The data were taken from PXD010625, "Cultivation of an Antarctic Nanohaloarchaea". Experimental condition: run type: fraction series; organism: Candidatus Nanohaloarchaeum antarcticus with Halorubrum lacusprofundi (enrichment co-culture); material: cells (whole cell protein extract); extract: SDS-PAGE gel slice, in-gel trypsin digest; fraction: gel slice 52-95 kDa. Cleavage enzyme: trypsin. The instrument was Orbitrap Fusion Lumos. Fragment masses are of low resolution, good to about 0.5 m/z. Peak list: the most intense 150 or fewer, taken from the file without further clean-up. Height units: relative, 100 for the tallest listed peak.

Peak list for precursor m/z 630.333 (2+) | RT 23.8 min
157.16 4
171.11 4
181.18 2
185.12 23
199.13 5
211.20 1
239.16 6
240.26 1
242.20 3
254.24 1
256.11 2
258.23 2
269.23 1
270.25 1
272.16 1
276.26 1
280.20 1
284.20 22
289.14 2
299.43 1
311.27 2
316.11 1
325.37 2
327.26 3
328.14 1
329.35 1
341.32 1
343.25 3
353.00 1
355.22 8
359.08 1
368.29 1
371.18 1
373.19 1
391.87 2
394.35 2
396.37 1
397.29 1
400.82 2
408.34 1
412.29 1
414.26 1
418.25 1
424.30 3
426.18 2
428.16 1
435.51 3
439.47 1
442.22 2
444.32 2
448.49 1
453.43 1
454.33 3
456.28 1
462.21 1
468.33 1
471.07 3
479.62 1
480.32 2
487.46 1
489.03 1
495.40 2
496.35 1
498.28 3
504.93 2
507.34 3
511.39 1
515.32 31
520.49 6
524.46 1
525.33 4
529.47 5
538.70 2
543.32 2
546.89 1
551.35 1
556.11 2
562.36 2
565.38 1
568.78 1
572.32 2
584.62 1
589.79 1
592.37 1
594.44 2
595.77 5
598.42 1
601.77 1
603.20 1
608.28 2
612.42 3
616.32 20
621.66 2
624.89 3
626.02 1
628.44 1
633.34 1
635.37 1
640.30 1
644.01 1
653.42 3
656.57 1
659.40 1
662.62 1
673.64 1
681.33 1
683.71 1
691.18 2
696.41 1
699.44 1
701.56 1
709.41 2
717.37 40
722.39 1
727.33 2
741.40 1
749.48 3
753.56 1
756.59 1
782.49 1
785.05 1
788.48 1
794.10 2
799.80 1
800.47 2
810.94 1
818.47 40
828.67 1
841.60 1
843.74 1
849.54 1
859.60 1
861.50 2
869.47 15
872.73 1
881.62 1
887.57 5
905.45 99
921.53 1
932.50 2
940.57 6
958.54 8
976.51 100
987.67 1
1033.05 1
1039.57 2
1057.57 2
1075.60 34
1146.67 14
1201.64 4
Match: IAVASTTTPEGGR (secure)
Share of listed intensity explained: 67%
Backbone bonds with an ion: 9 of 12
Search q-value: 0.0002
Order taken from the database: P9-E10, G11-R13
Identified fragments:
- b_2, 185.12
- b_3, 284.20
- y_3, 289.14
- a_4, 327.26
- b_4, 355.22
- b_5-18, 424.30
- b_5, 442.22
- y_5-17, 498.28
- y_5, 515.32
- b_6-18, 525.33
- b_6, 543.32
- y_6, 616.32
- y_7, 717.37
- b_8-18, 727.33
- y_8, 818.47
- y_9, 905.45
- y_10-18, 958.54
- y_10, 976.51
- y_11, 1075.60
- y_12, 1146.67